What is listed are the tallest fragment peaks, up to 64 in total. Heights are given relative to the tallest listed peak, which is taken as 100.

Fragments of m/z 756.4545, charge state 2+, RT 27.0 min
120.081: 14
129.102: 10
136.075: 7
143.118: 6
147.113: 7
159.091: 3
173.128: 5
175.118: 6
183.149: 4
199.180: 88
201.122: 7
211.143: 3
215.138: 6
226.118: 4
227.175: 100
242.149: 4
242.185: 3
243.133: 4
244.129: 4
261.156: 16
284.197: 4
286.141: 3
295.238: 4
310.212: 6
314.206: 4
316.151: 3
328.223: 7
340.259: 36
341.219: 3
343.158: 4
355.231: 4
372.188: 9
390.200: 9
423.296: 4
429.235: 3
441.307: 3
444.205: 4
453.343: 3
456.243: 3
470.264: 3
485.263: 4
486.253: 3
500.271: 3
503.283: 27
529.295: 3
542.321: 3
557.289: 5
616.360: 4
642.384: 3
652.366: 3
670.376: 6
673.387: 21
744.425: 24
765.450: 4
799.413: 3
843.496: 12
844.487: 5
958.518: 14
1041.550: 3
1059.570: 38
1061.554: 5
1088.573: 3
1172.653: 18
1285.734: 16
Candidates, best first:
  LILLTDVAGILENK - 99%
PTMs: none | Error: -1.7 ppm | Matched intensity: 80% | Backbone bonds with an ion: 12 of 13 | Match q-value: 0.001 | Precursor neutral mass: 1510.894 Da | Residues the ladder does not order: none
Fragment assignments:
y1 147.113
y2 261.156
y3 390.200
y4 503.283
y5 616.360
y6 673.387
y7 744.425
y8 843.496
y9 958.518
y10 1059.570
y11 1172.653
y12 1285.734
b2 227.175
b3 340.259
b4 453.343
y1-18 129.102
y2-17 244.129
y3-18 372.188
y4-17 486.253
y10-18 1041.550
a2 199.180
int. LT 215.138
int. AGI 242.149
int. LE 243.133
int. GIL 284.197
int. DVA 286.141
int. LLT-18 310.212
int. TDV 316.151
int. LLT 328.223
int. VAGI 341.219
int. DVAG 343.158
int. AGIL 355.231
int. LTDV 429.235
int. ILLT 441.307
int. ILEN 470.264

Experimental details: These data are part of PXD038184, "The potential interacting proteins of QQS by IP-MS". Organism of origin: Arabidopsis thaliana. Sample conditions: material: anthers; time: flower stage 12-15; extract: immunoprecipitate. Digestion protease: trypsin. Instrument used: LTQ. Fragmentation used: HCD.